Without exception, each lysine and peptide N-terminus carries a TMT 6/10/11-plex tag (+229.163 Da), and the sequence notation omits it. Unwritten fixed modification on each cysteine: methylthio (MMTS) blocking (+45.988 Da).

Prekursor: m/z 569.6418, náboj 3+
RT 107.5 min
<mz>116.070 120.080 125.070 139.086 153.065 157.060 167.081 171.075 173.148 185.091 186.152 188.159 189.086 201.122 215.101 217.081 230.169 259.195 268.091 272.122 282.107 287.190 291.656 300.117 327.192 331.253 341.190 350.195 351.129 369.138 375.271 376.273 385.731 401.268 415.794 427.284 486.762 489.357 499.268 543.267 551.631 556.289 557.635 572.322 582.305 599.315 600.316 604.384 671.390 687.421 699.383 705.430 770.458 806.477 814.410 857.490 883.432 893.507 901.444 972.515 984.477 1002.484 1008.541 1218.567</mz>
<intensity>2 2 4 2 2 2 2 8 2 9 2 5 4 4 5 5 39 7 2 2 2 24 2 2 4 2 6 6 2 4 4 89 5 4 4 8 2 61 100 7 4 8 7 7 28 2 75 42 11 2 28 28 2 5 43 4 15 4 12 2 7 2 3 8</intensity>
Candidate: GPDTVDSTTDIK
Posterior probability: 99%
Modified residues: only the fixed ones | Elemental formula: C67[13C]8H125N15[15N]2O27 | Error: -6.1 ppm | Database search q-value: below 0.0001
Fragment assignments:
mz,ion
376.273,y1
489.357,y2
604.384,y3
705.430,y4
806.477,y5
893.507,y6
1008.541,y7
287.190,b1
499.268,b3
600.316,b4
699.383,b5
814.410,b6
901.444,b7
1002.484,b8
1218.567,b10
687.421,y4-H2O
582.305,b4-H2O
883.432,b7-H2O
984.477,b8-H2O
259.195,a1
572.322,a4
671.390,a5
171.075,internal ST-H2O
189.086,internal ST
201.122,internal TV
215.101,internal VD
217.081,internal DT
230.169,cleaved tag

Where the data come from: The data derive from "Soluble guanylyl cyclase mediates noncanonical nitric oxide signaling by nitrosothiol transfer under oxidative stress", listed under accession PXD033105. Species listed for the study: Mus musculus and Rattus norvegicus. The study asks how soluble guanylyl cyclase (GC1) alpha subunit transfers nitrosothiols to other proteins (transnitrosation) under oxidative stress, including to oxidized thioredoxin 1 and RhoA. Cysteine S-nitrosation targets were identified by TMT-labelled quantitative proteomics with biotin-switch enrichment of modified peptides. For digestion, trypsin was used. The mass spectrometer was Q Exactive HF.